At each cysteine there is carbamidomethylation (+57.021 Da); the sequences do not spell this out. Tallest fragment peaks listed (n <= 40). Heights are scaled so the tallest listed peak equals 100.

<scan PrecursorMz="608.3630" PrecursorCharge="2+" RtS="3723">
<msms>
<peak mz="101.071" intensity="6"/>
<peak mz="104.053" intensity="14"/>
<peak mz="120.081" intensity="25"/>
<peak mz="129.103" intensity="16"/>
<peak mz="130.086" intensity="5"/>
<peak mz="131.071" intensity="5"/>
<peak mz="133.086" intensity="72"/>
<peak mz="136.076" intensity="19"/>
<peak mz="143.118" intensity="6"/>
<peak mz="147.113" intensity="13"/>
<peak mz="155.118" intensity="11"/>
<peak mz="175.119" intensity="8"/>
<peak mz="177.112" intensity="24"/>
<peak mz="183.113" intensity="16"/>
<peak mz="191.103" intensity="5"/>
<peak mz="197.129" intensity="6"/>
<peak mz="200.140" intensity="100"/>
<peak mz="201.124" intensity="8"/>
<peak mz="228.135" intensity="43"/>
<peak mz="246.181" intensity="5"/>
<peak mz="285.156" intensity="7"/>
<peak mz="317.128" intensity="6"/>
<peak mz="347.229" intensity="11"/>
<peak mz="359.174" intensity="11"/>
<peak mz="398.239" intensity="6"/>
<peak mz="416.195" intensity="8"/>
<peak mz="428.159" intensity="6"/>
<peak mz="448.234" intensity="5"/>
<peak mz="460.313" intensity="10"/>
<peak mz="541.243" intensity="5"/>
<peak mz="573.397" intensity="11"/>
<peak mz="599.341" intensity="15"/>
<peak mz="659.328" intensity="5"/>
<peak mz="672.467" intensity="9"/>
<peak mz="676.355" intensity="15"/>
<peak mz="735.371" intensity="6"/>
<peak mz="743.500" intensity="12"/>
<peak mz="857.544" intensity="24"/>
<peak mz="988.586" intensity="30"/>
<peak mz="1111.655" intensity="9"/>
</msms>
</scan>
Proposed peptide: NLMNAVILTVK
Estimated confidence: 99%
Precursor mass error: +4.7 ppm
Source protein: Catenin alpha-2-like (LOC116299831, A0A6P8IB19)
Precursor neutral mass: 1214.711 Da
Fragment ions: 147.11 is y1, 246.18 is y2, 347.23 is y3, 460.31 is y4, 573.40 is y5, 672.47 is y6, 743.50 is y7, 857.54 is y8, 988.59 is y9, 228.14 is b2, 359.17 is b3, 129.10 is y1-H2O, 130.09 is y1-NH3, 200.14 is a2, 183.11 is TV-H2O internal, 201.12 is TV internal, 285.16 is NAV internal, 317.13 is MNA internal, 398.24 is NAVI internal, 416.20 is MNAV internal, 104.05 is immonium M

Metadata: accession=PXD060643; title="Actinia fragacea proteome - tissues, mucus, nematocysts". Organism of origin: Actinia fragacea. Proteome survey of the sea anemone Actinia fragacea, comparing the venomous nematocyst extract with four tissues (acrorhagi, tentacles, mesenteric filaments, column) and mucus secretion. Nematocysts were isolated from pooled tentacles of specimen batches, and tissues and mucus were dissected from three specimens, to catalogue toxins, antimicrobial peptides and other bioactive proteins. Recorded for this sample: extract: SDT buffer protein extract, trypsin digest. The digestion used trypsin. Instrument = Q Exactive HF; fragmentation = HCD.